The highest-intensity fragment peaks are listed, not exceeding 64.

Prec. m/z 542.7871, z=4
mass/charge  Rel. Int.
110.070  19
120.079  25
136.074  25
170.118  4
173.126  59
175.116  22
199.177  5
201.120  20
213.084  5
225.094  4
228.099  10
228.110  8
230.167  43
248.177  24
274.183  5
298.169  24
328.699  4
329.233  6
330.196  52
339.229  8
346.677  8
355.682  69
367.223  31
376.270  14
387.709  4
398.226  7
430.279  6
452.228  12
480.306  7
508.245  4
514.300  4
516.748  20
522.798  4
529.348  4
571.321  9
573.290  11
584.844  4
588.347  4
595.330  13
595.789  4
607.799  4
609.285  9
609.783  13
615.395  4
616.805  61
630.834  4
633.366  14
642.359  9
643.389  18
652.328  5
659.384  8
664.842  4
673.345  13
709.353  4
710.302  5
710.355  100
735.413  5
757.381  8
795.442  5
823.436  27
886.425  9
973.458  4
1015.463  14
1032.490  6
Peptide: (tmt)-HLDDLISIEEDAGTRVR
Conf.: 99%
Mods: a TMT 6/10/11-plex tag on the N-terminus | Formula: C89[13C]4H155N26[15N]O32 | Mass error: -11.2 ppm | Intensity explained: 74% | Cleavages seen: 15 of 16 | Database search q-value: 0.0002 | From protein: M-phase phosphoprotein 8 (Mphosph8, Q3TYA6) | Location: 312-328 | Organism: Mus musculus | Precursor neutral mass: 2167.119 Da | Residues whose order the peaks leave open: G13-T14
Fragment assignments: 175.116 = y1, 274.183 = y2, 430.279 = y3, 588.347 = y5, 659.384 = y6, 330.196 = y6^2+, 387.709 = y7^2+, 452.228 = y8^2+, 1032.490 = y9, 516.748 = y9^2+, 573.290 = y10^2+, 616.805 = y11^2+, 673.345 = y12^2+, 367.223 = b1, 480.306 = b2, 595.330 = b3, 298.169 = b3^2+, 710.355 = b4, 355.682 = b4^2+, 823.436 = b5, 514.300 = y4-NH3, 571.321 = y5-NH3, 642.359 = y6-NH3, 757.381 = y7-NH3, 886.425 = y8-NH3, 1015.463 = y9-NH3, 607.799 = y11-H2O^2+, 346.677 = b4-H2O^2+, 339.229 = a1, 795.442 = a5, 173.126 = internal IS-CO, 201.120 = internal IS, 110.070 = imm H, 230.167 = whole tag

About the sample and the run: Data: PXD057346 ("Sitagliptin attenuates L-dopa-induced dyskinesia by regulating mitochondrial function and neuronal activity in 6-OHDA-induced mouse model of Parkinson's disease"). The sample was prepared from Mus musculus. Sample details: run type: fraction series; material: striatum; mixed conditions: vehicle + L-dopa and sitagliptin + L-dopa; fraction: fraction 09. The enzyme used for digestion was trypsin. Fragment spectra were generated by HCD and measured on Orbitrap Exploris 240.